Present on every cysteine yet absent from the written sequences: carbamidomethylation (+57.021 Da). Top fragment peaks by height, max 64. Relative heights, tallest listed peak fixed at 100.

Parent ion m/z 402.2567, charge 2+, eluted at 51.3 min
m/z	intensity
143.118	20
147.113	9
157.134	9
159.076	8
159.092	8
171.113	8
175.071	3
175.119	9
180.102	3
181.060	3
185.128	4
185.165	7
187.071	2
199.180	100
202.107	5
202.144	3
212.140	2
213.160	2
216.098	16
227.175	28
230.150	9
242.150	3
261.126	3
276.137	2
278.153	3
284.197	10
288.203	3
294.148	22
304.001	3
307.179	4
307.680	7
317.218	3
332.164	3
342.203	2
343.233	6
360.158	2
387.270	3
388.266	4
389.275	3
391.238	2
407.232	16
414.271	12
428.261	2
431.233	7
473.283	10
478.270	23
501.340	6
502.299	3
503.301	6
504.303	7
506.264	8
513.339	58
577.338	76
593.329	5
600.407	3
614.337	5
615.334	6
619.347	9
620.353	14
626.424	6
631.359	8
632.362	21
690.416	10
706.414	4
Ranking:
- LIVALM[Oxidation]K (probable, 90%)
Modified residues: oxidation on M6 | Chemical formula: C37H70N8O9S | Error: +0.2 ppm | Bonds covered: 6 of 6 | Measured neutral mass: 802.499 Da | Order taken from the database: none
Marked peaks: {"int VA-CO": 143.118, "y1+": 147.113, "int AL-CO": 157.134, "int VA": 171.113, "int AL": 185.128, "int IV-CO": 185.165, "a2+": 199.180, "int IV": 213.160, "b2+": 227.175, "y2-CH4SO+": 230.150, "int LM[Oxidation]": 261.126, "y2-H2O+": 276.137, "int IVA": 284.197, "y2+": 294.148, "int ALM[Oxidation]": 332.164, "y3-CH4SO+": 343.233, "y3+": 407.232, "y4-CH4SO+": 414.271, "int VALM[Oxidation]": 431.233, "y4+": 478.270, "y5-CH4SO+": 513.339, "y5+": 577.338, "y6-CH4SO+": 626.424, "y6+": 690.416}

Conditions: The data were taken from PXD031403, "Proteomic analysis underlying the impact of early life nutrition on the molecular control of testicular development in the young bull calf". Organism: Bos taurus. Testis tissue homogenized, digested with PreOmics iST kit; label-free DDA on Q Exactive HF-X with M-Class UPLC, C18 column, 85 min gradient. The sample: material: testes parenchyma. enzyme=trypsin. How were the ions fragmented? By HCD.